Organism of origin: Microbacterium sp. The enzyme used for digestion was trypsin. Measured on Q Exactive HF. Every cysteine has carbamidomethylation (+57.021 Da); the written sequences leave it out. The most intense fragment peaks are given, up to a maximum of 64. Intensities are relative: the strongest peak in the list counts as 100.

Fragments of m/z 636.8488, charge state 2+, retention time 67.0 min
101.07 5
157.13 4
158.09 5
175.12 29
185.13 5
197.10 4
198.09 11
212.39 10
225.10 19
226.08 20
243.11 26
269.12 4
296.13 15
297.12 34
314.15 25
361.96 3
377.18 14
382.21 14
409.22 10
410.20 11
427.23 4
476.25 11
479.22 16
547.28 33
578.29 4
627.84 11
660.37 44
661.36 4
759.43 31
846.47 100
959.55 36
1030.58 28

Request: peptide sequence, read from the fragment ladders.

Precursor m/z = 636.8488, charge = 2+, neutral mass = 1271.683 Da.

y ions: C-terminus first, starting mass water plus a proton (19.018):
y1 175.12: +156.10 = R
y3 377.18: +202.06 = perhaps A + M, or D + S (order unknown)
y4 476.25: +99.07 = V
y5 547.28: +71.03 = A
y6 660.37: +113.09 = L/I
y7 759.43: +99.06 = V
y8 846.47: +87.04 = S
y9 959.55: +113.08 = L/I
y10 1030.58: +71.03 = A
Beyond the last y ion, up to the whole peptide (MH+): 242.11 = perhaps E + L/I, or N + Q (order unknown)

b series, read from the N-terminus, beginning at a proton (1.007):
b2 243.11: +242.10 = perhaps N + Q (order unknown)
b3 314.15: +71.04 = A
b4 427.23: +113.08 = L/I

From these steps alone: {242.10}ALSVLAV{202.06}R. Any L could be I.

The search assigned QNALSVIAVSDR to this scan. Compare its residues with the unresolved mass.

The gap of 242.10 is QN, calculated 242.102.
The gap of 202.06 is SD, calculated 202.059.
Peptide mass: 1271.683 Da (calculated).

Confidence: 99%
Fragment annotation: 175.12 (y1) | 377.18 (y3) | 476.25 (y4) | 547.28 (y5) | 660.37 (y6) | 759.43 (y7) | 846.47 (y8) | 959.55 (y9) | 1030.58 (y10) | 243.11 (b2) | 314.15 (b3) | 427.23 (b4) | 158.09 (y1-NH3) | 225.10 (b2-H2O) | 226.08 (b2-NH3) | 296.13 (b3-H2O) | 297.12 (b3-NH3) | 409.22 (b4-H2O) | 410.20 (b4-NH3) | 101.07 (a1) | 627.84 (precursor-H2O²⁺) | 157.13 (int(AL-CO)) | 185.13 (int(AL))